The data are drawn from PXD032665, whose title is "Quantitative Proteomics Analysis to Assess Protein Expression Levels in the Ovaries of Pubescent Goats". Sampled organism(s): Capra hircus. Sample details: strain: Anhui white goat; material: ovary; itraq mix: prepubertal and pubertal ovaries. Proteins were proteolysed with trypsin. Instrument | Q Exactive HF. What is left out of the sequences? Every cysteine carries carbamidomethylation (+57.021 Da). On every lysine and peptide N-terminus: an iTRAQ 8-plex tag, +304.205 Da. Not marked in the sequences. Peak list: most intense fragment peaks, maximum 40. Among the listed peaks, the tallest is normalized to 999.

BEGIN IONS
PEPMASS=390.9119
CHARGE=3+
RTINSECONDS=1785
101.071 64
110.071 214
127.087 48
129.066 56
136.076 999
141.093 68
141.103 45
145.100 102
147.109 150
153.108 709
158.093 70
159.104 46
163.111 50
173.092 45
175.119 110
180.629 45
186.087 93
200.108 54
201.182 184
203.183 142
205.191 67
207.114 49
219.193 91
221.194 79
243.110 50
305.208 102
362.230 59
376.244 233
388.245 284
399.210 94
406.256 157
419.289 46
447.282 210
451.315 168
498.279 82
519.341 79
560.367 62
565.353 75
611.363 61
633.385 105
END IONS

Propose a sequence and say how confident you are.
AAIIVHSR [high]

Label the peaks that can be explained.
- Imm-H, 110.071
- y1-17, 158.093
- y1, 175.119
- y3^2, 200.108
- b1, 376.244
- y3, 399.210
- a2, 419.289
- b2, 447.282
- y4, 498.279
- b3, 560.367
- y5, 611.363